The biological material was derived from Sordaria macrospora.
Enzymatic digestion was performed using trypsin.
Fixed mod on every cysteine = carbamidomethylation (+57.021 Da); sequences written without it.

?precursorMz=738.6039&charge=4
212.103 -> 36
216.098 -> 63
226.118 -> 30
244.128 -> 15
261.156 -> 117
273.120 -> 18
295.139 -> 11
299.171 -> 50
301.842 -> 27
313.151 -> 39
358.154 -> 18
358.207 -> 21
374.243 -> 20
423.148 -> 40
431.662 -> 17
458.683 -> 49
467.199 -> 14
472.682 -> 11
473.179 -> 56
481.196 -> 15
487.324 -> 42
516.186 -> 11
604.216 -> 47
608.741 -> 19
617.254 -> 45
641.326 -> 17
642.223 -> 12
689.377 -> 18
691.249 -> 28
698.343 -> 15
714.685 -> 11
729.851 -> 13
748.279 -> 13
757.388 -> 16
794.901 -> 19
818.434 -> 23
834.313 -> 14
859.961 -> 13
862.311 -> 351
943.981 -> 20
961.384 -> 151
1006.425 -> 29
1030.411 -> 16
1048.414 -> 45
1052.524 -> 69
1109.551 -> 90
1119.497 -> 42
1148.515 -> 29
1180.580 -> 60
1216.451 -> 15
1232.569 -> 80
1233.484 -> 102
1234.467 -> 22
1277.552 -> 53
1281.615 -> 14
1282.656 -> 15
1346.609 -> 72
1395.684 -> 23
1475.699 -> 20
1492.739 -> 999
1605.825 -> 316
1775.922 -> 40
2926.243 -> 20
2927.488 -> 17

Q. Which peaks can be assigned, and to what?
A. 261.156 y2 +NK, 374.243 y3 +L, 487.324 y4 +L, 689.377 y6 +SD, 818.434 y7 +E, 1052.524 y9 +PH, 1109.551 y10 +G, 1180.580 y11 +A, 641.326 y12++ +T, 1395.684 y13 +N, 698.343 y13++, 1492.739 y14 +P, 1605.825 y15 +L, 859.961 y16++ +I, 1775.922 y17 +G, 358.154 b3 +GYH, 473.179 b4 +D, 604.216 b5 +M, 691.249 b6 +S, 748.279 b7 +G, 862.311 b8 +N, 431.662 b8++, 961.384 b9 +V, 481.196 b9++, 1048.414 b10 +S, 1233.484 b12 +QG, 617.254 b12++, 244.128 y2-NH3, 1475.699 y14-NH3, 794.901 y15-NH3++, 943.981 y18-NH3++, 423.148 b8-NH3++, 472.682 b9-NH3++, 1030.411 b10-H2O, 1216.451 b12-NH3, 608.741 b12-NH3++, 212.103 int PN, 216.098 int SQ, 226.118 int AGP, 273.120 int SQG, 295.139 int PNT-H2O, 299.171 int QGI, 313.151 int PNT

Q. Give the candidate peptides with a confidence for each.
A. GYHDMSGNVSQGILPNTAGPHESDLLNK (very high, 99%)